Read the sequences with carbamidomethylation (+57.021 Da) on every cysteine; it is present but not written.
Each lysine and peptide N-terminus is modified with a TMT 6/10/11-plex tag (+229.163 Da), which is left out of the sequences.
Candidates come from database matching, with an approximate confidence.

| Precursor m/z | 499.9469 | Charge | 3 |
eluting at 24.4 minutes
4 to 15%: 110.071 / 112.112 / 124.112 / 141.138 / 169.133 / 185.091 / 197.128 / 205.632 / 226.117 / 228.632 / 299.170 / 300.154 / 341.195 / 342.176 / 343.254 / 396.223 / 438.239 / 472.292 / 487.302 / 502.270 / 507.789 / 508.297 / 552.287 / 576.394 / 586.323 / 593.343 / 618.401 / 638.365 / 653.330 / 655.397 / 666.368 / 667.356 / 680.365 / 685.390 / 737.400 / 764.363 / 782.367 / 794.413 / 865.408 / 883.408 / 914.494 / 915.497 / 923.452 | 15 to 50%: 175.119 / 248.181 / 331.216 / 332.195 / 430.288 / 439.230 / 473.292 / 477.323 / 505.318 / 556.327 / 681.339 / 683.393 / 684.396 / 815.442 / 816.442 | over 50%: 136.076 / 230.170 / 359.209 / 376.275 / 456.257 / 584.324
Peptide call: EPQVYT(-18.01)LPPSR
How sure: fairly high
Elemental formula: C66[13C]4H109N16[15N]O19
Calculated mass: 1496.8190 Da
Error: -0.1 ppm
Share of listed intensity explained: 42%
Backbone bonds with an ion: 5 of 10
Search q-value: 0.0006
Observed mass: 1496.819 Da
Order not fixed by the main ion series: P2-Q3, Y5-L7, P8-S10
Ions assigned: 175.119 (y1), 228.632 (y4 2+), 815.442 (y7), 359.209 (b1), 584.324 (b3), 683.393 (b4), 341.195 (y3-H2O), 342.176 (y3-NH3), 439.230 (y4-NH3), 666.368 (b4-NH3), 331.216 (a1), 556.327 (a3), 655.397 (a4), 169.133 (T(-18.01)L-CO internal), 185.091 (PS internal), 197.128 (T(-18.01)L internal), 226.117 (PQ internal), 136.076 (Imm-Y), 230.170 (intact tag)

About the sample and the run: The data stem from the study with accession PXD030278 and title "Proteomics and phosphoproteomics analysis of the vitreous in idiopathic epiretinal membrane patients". Species of origin: Homo sapiens. Experimental condition: material: vitreous humor. The enzyme used for digestion was trypsin. Mass spectrometer Orbitrap Exploris 480, fragmentation HCD.